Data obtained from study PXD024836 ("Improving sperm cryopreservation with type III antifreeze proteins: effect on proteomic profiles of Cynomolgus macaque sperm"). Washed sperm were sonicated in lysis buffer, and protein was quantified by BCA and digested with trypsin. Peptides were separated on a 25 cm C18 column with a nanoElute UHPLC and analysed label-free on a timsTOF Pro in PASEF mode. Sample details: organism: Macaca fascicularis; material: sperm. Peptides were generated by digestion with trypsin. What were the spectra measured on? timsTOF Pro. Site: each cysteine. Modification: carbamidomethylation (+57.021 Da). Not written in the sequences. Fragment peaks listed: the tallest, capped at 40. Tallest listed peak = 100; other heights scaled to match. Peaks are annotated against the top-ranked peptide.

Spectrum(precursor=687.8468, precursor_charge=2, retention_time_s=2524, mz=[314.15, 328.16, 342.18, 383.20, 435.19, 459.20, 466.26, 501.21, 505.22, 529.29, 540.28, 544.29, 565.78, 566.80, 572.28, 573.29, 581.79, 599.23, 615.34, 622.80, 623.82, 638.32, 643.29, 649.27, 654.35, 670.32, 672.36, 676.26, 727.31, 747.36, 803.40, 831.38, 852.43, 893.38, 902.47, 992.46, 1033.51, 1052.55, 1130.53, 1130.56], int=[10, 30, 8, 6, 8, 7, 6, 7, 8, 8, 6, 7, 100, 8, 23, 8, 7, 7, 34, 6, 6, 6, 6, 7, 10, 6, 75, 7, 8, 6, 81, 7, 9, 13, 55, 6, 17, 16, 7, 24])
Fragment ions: 615.34 -> y6, 672.36 -> y7, 803.40 -> y8, 902.47 -> y9, 1033.51 -> y10, 1130.56 -> y11, 565.78 -> y11²⁺, 342.18 -> b3, 572.28 -> b5, 654.35 -> y7-H2O, 544.29 -> a5, 328.16 -> int PMV, 459.20 -> int PMVM
Putative peptide: MLPMVMGPNTVGK
Est. probability: 99%
Elemental formula: C59H103N15O16S3
Error: -5.7 ppm
Matched intensity: 70%
Bond coverage: 6 of 12
Precursor neutral mass: 1373.679 Da
Peptide ends: one end was not made by the enzyme
Stretches of unproven order: M1-L2, P8-K13